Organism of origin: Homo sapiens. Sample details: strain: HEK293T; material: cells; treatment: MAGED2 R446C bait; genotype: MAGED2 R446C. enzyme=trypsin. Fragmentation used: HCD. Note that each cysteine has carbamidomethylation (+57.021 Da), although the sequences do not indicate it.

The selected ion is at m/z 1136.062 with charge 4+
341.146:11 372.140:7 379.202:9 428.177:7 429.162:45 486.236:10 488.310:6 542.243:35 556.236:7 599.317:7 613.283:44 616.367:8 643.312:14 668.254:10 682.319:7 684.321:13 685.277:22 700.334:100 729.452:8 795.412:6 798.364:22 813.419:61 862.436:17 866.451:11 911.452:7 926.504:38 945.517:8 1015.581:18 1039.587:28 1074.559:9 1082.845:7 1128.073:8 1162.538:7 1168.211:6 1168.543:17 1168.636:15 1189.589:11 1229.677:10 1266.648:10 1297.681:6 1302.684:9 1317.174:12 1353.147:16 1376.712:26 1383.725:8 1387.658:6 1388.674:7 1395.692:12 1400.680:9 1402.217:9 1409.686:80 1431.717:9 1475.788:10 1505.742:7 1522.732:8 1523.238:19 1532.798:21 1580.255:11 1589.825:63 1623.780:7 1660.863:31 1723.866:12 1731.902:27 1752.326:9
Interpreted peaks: 341.146 int PEN, 379.202 y3, 428.177 int PENS, 486.236 b4, 556.236 int PENSQ, 599.317 b5, 643.312 y5, 682.319 y6-H2O, 685.277 int PENSQE, 700.334 y6, 795.412 y7-H2O, 813.419 y7, 862.436 y15++, 926.504 y8, 945.517 b8, 1039.587 y9, 1074.559 b9, 1162.538 b21-NH3++, 1168.211 b31+++, 1168.543 b31+++ iso1, 1168.636 y10, 1189.589 b10, 1302.684 b11, 1353.147 b24++, 1383.725 y12, 1400.680 b25-H2O++, 1409.686 b25++, 1431.717 b12, 1522.732 b27++, 1523.238 b27++ iso1, 1723.866 y15
Putative peptide: LWDAIKAFEDLETDDFTTATGHINLPENSQELLLGTYMTK [strong]
Modifications: none
Formula: C203H310N48O68S
Intensity explained: 52%
Backbone bonds with an ion: 18 of 39
Residues the ladder does not order: L1-A4, K6-F8, T13-N24, P26-E27, S29-Q30, T36-Y37, M38-K40